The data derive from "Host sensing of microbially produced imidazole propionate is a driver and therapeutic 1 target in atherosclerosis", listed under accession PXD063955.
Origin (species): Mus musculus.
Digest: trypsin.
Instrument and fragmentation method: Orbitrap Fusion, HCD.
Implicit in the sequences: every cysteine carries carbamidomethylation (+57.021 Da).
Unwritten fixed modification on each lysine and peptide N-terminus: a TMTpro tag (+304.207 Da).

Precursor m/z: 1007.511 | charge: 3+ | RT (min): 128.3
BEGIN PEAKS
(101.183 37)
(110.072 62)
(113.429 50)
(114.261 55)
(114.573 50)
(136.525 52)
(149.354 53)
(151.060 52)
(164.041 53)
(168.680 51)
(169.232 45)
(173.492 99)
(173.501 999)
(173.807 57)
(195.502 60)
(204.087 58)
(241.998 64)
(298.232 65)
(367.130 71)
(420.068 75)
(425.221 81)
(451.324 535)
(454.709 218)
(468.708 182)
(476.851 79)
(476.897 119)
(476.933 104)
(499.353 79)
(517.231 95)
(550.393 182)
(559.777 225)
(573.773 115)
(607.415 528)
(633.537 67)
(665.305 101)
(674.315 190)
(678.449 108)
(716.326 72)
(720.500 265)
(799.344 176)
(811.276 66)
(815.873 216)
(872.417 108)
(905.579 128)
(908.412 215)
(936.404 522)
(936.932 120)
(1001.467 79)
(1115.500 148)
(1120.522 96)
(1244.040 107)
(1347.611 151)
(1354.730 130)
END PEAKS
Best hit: SCCSHPLSNPGELEENNAIGVK - firm, 99%
Modifications: only the fixed ones
Calculated mass: 3019.4989 Da
Cleavage: one end was not made by the enzyme
Order not fixed by the main ion series: S1-S4, S8-N9, P10-E12
Explained peaks: 451.324 y1+, 607.415 y3+, 936.404 b5+, 720.500 y4+, 815.873 b12++, 908.412 a5+, 674.315 b9++, 468.708 b5++, 550.393 y2+, 799.344 b4+, 1347.611 b9+, 1115.500 b17++, 905.579 y6+, 936.932 b14++, 573.773 b7++, 872.417 b13++, 665.305 b9-H2O++, 517.231 b6++, 1001.467 b15++, 110.072 imm H